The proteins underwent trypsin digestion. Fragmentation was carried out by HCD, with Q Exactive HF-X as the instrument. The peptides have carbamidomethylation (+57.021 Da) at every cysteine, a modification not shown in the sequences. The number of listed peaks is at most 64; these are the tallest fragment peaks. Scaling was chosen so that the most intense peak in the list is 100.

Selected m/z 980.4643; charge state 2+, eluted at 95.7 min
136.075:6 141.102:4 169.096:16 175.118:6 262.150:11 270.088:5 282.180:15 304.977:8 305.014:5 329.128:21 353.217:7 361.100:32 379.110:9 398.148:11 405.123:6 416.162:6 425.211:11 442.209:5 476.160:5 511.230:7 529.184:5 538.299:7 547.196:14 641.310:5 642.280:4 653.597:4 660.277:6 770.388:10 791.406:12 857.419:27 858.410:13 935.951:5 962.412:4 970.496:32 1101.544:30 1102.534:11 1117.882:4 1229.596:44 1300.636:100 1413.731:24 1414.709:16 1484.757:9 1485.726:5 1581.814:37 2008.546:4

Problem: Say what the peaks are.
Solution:
175.118	y1 +R
262.150	y2 +S
425.211	y3 +Y
538.299	y4 +L
770.388	y6 +TM
857.419	y7 +S
970.496	y8 +L
1101.544	y9 +M
1229.596	y10 +Q
1300.636	y11 +A
1413.731	y12 +I
1484.757	y13 +A
1581.814	y14 +P
791.406	y14 2+
379.110	b3 +MSC
476.160	b4 +P
547.196	b5 +A
660.277	b6 +I
361.100	b3-H2O
529.184	b5-H2O
642.280	b6-H2O
141.102	internal PA-CO
169.096	internal PA
282.180	internal PAI
329.128	internal CPA
353.217	internal PAIA
416.162	internal SCPA
442.209	internal CPAI
136.075	imm Y

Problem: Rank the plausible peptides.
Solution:
  MSCPAIAQMLSTMLYSR (very strong, 99%)

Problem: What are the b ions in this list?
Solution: b3, b4, b5 and b6.

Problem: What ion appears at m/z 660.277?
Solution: The ion b6 gives the peak at m/z 660.277; it corresponds to the first 6 residues (MSCPAI), charge 1+.

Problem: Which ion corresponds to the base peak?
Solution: m/z 1300.636 is assigned as y11, that is, the last 11 residues (AQMLSTMLYSR), charge 1+.

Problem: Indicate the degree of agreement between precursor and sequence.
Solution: The expected m/z is 980.4616, making the error +2.8 ppm.